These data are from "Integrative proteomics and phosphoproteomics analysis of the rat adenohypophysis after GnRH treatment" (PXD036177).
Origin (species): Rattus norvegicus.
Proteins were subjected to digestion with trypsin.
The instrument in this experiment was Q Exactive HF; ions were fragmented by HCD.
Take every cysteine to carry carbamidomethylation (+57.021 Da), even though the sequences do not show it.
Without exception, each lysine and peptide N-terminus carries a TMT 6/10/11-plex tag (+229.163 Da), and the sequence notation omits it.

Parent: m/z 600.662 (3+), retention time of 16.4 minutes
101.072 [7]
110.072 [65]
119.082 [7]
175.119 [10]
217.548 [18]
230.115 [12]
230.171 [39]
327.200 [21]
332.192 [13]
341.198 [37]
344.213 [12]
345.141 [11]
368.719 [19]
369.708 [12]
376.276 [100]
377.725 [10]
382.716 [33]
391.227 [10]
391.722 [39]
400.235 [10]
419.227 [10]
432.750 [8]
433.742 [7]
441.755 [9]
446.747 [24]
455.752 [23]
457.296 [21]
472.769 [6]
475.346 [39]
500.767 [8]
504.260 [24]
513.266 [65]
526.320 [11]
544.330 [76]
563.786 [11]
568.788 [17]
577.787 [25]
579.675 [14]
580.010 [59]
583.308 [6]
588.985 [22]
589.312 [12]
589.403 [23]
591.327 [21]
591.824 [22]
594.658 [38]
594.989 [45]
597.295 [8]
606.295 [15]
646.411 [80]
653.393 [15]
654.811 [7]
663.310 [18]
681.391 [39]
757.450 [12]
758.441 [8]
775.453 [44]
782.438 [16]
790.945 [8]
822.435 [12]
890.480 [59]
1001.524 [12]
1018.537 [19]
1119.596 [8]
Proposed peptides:
#1 NLSHTQDEGNVK, 99%
Intensity explained: 72%; Cleavages seen: 11 of 11; Stretches of unproven order: none
What each peak is: 101.07 (Imm-Q) | 110.07 (Imm-H) | 230.12 (int. TQ) | 230.17 (intact tag) | 332.19 (b_4-H2O^2+) | 341.20 (b_4^2+) | 344.21 (b_1) | 345.14 (int. TQD) | 376.28 (y_1) | 382.72 (b_5-H2O^2+) | 391.72 (b_5^2+) | 446.75 (b_6-H2O^2+) | 455.75 (b_6^2+) | 457.30 (b_2) | 475.35 (y_2) | 500.77 (y_7-H2O^2+) | 504.26 (b_7-H2O^2+) | 513.27 (b_7^2+) | 526.32 (b_3-H2O) | 544.33 (b_3) | 577.79 (b_8^2+) | 594.66 (prec-H2O^3+) | 594.99 (prec-NH3^3+) | 597.30 (b_9-H2O^2+) | 606.30 (b_9^2+) | 646.41 (y_4) | 653.39 (a_4) | 654.81 (b_10-NH3^2+) | 681.39 (b_4) | 757.45 (y_5-H2O) | 775.45 (y_5) | 782.44 (b_5) | 890.48 (y_6) | 1018.54 (y_7) | 1119.60 (y_8)